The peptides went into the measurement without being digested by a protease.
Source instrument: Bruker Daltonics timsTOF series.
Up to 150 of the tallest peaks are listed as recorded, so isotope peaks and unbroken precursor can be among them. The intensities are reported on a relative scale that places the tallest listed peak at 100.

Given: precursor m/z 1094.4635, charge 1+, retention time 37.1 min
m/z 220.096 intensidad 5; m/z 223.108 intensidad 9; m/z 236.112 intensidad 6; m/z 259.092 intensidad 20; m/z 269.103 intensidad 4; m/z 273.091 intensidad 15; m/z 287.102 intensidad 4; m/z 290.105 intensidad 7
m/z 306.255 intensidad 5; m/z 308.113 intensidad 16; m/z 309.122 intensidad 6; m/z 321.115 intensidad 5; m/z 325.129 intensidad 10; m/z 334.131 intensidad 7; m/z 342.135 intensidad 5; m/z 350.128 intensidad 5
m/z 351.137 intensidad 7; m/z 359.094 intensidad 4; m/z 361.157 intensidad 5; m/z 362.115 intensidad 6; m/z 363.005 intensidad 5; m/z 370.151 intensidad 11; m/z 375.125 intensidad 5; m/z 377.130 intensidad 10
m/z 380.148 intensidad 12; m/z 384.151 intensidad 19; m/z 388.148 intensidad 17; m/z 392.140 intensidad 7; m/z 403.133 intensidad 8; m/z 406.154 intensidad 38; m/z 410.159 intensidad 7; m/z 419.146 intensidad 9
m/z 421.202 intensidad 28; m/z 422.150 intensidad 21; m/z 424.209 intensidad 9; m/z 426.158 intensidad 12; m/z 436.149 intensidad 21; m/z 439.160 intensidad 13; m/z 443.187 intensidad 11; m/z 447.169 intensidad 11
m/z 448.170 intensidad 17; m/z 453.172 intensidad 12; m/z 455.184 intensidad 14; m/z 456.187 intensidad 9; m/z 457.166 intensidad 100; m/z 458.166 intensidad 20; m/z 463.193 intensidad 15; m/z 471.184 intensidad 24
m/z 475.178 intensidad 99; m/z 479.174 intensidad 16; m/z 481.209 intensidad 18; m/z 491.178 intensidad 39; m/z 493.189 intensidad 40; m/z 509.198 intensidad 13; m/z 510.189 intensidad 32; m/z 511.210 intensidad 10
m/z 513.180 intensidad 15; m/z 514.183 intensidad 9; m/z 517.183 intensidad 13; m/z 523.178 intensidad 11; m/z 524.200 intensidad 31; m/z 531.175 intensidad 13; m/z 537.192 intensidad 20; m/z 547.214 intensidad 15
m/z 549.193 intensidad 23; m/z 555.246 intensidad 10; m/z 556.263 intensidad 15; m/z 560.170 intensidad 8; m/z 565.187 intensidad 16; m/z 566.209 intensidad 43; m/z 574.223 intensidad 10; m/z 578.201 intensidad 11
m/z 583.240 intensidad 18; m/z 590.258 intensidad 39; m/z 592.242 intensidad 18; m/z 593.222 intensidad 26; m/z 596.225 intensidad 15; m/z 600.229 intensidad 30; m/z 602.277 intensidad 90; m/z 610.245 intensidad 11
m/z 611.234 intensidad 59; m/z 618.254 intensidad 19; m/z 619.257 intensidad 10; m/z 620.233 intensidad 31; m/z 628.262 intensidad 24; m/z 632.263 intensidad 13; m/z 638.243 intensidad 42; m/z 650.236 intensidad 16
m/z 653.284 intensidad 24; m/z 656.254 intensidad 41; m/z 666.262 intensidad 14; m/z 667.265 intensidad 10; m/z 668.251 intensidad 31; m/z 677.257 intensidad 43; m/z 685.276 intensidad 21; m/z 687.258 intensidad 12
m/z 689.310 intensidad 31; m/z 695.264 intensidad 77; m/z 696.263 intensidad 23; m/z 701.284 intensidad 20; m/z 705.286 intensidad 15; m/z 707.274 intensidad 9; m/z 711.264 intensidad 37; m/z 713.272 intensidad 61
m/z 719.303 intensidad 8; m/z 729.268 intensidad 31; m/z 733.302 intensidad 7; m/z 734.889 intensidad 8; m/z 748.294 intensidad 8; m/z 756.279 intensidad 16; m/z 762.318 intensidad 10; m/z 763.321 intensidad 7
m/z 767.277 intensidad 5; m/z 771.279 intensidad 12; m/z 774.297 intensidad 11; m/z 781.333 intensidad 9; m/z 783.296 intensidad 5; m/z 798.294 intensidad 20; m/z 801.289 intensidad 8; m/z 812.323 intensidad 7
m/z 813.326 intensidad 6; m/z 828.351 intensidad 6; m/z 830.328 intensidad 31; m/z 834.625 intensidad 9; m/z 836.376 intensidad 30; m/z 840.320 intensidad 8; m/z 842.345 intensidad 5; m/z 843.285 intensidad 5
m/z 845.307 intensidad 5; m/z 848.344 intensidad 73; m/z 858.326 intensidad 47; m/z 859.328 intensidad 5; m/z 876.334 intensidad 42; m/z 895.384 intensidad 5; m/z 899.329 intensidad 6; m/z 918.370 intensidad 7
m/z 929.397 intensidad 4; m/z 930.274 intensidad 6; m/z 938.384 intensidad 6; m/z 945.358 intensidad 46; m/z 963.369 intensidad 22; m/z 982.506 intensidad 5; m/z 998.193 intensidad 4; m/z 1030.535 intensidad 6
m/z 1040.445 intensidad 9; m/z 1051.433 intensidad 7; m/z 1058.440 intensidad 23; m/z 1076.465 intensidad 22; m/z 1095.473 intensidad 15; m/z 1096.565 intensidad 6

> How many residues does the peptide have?
Length: 9 residues.

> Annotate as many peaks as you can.
602.28 y5, 689.31 y6, 836.38 y7, 259.09 b2, 406.15 b3, 493.19 b4, 656.25 b5, 713.27 b6, 876.33 b7, 963.37 b8, 421.20 y4-H2O, 475.18 b4-H2O, 638.24 b5-H2O, 695.26 b6-H2O, 858.33 b7-H2O, 945.36 b8-H2O, 628.26 a5, 685.28 a6, 848.34 a7, 384.15 internal YGY, 455.18 internal FSYG, 471.18 internal SYGY, 696.26 b6-H2O 13C, 859.33 b7-H2O 13C

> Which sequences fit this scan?
1. EEFSYGYSL | 99%

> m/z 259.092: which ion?
Assignment for m/z 259.092: b2, i.e. the first 2 residues (EE), charge 1+.

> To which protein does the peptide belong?
Heterogeneous nuclear ribonucleoprotein U (HNRNPU, Q00839), residues 375 to 383.